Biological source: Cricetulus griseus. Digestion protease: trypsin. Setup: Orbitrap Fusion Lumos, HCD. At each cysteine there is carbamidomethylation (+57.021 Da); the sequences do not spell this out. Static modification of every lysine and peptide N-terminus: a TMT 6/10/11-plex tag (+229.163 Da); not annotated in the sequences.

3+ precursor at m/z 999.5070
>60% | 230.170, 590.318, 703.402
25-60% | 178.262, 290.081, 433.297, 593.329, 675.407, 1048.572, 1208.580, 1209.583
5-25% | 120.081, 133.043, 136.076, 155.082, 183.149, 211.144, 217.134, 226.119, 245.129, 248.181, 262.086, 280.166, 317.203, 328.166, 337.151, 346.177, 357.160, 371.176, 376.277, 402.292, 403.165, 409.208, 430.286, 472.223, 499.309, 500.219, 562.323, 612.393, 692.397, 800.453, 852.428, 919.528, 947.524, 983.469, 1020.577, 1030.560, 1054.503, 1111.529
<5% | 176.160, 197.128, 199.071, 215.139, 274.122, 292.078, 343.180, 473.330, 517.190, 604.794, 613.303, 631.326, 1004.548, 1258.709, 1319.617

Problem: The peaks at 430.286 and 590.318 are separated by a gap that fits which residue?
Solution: Spacing 160.032 -> cysteine (C) with carbamidomethylation, residue mass 160.031.

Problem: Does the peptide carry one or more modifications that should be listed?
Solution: Nope.

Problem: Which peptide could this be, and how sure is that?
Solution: SLCIPFTPLCELQPGAMCVCGK
Confidence in the match: high, 99%
Alternative assignments: none

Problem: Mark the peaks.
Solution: 703.40 [b4+]; 590.32 [b3+]; 230.17 [intact tag]; 593.33 [y3+]; 1209.58 [y9+ isotope]; 1208.58 [y9+]; 675.41 [a4+]; 1048.57 [b7+]; 290.08 [internal-CE]; 433.30 [y2+]; 226.12 [internal-QP]; 947.52 [b6+]; 371.18 [internal-CIP]; 376.28 [y1+]; 852.43 [y5+]; 562.32 [a3+]; 183.15 [internal-IP-CO]; 430.29 [b2+]; 692.40 [y4+]; 500.22 [internal-PLCE]; 211.14 [internal-IP]; 403.17 [internal-LCE]; 317.20 [b1+]; 983.47 [y6+]; 155.08 [internal-PG]; 328.17 [internal-PFT-H2O]; 346.18 [internal-PFT]; 1030.56 [b7-H2O+]; 133.04 [imm C(cam)]; 919.53 [a6+]; 1111.53 [y8+]; 1020.58 [a7+]; 245.13 [internal-PF]; 262.09 [internal-CE-CO]; 217.13 [internal-PF-CO]; 472.22 [internal-TPLC]; 357.16 [internal-PGAM]; 800.45 [b5+]; 402.29 [a2+]; 120.08 [imm F]; 1054.50 [y7+]; 1319.62 [y10-NH3+]; 613.30 [internal-PLCEL]; 604.79 [y9++]; 517.19 [internal-PGAMC]; 292.08 [internal-MC]; 1258.71 [b9+]; 274.12 [internal-LC]

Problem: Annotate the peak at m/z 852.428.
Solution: m/z 852.428 is identified as y5+, representing the last 5 residues (CVCGK), charge 1+.

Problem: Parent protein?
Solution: Bifunctional glutamate/proline--tRNA ligase (EPRS1, Q7SIA2), residues 1477 to 1498 (not unique: other genes encoding it, 1).

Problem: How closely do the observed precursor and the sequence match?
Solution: Theory gives m/z 999.5029; the error is then +4.1 ppm.